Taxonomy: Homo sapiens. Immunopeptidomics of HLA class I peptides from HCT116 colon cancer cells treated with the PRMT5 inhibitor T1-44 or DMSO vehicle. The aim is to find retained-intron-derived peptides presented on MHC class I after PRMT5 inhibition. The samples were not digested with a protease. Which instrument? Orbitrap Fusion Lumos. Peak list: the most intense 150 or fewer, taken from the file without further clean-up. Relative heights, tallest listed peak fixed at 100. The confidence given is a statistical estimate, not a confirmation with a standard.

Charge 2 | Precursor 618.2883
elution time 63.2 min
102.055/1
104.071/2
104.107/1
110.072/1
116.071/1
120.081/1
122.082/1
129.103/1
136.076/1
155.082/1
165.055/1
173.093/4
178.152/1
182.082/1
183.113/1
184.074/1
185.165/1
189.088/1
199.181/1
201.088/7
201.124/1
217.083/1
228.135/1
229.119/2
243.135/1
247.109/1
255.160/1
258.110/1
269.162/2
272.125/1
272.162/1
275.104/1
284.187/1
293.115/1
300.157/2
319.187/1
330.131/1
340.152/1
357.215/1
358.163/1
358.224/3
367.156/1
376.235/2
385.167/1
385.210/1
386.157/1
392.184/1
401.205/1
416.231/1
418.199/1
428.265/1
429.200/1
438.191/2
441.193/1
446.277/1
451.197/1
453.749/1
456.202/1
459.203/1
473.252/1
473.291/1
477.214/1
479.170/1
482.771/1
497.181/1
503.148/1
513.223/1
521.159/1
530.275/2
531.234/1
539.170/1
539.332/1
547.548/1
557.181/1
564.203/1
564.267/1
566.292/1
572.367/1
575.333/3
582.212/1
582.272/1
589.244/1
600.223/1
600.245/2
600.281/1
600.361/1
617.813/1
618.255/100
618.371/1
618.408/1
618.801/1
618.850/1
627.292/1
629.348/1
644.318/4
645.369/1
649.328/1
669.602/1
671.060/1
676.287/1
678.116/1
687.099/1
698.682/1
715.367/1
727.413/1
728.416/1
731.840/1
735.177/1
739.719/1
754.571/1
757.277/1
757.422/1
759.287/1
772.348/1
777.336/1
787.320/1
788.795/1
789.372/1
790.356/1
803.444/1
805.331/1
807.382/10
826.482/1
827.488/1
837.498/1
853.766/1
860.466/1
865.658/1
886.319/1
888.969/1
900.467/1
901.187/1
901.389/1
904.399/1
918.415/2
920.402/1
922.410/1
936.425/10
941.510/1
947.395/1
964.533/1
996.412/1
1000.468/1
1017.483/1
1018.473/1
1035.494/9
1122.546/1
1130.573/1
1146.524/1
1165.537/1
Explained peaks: 269.16 -> y2, 416.23 -> y3, 473.25 -> y4, 530.28 -> y5, 644.32 -> y6, 807.38 -> y7, 936.43 -> y8, 1035.49 -> y9, 201.09 -> b2, 300.16 -> b3, 429.20 -> b4, 627.29 -> y6-NH3, 790.36 -> y7-NH3, 918.42 -> y8-H2O, 1017.48 -> y9-H2O, 1018.47 -> y9-NH3, 1146.52 -> y10-H2O, 173.09 -> a2, 272.16 -> a3, 401.21 -> a4, 201.12 -> int EV-CO, 229.12 -> int EV, 275.10 -> int EY-H2O, 293.12 -> int EY, 340.15 -> int EVE-H2O, 358.16 -> int EVE, 392.18 -> int VEY, 102.06 -> imm E, 110.07 -> imm H, 120.08 -> imm F, 136.08 -> imm Y
Top candidate: AEVEYNGGFHL
Conf.: 99%
Also possible: none
PTMs: none; Formula: C56H78N14O18; Calculated monoisotopic mass: 1234.5619 Da; Mass error: +0.2 ppm; Intensity explained: 30%; Cleavages seen: 8 of 10; Protein: PDZ domain-containing protein 8 (PDZD8, Q8NEN9); Residues: 194-204; Organism: Homo sapiens; Precursor neutral mass: 1234.562 Da; Order not fixed by the main ion series: A1-E2, H10-L11